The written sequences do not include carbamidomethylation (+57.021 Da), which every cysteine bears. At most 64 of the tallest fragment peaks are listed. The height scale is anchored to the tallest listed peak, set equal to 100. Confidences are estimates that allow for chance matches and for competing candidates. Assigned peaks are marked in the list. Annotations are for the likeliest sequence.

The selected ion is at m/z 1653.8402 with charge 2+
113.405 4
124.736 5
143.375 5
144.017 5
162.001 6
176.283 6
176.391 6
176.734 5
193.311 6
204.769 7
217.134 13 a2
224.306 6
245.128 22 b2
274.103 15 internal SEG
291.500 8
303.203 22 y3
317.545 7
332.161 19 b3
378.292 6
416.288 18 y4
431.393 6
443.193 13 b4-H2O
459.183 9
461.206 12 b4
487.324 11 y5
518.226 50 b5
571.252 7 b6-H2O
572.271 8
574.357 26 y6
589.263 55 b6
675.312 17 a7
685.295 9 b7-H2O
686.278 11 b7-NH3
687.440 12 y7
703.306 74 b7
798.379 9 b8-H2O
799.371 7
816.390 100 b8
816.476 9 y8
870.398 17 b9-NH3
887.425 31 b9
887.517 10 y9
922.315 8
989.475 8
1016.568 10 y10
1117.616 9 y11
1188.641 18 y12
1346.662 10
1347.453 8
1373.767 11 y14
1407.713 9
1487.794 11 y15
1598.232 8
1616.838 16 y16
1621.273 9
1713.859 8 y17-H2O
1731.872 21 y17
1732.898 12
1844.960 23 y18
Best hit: (+26.02)-FASEGANIAFTDLVIDENGKATEAEISALGVK (90%)
Modified residues: an acetaldehyde adduct on the N-terminus
Monoisotopic mass: 3305.6667 Da
Bonds covered: 23 of 31
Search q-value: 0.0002
Source protein: 3-oxoacyl-[acyl-carrier-protein] reductase (fabG, A0A2M8M3H7)
Position in protein: 26-57

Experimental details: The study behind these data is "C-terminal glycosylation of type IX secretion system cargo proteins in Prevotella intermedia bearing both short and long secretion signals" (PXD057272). The sample is from Prevotella intermedia ATCC 25611 = DSM 20706. Conditions of this sample: strain: ATCC 25611; medium: brain-heart infusion and tryptic soy broth with hemin, vitamin K and cysteine; time: 24 h growth. The proteins underwent trypsin digestion. Source instrument: Orbitrap Fusion Lumos.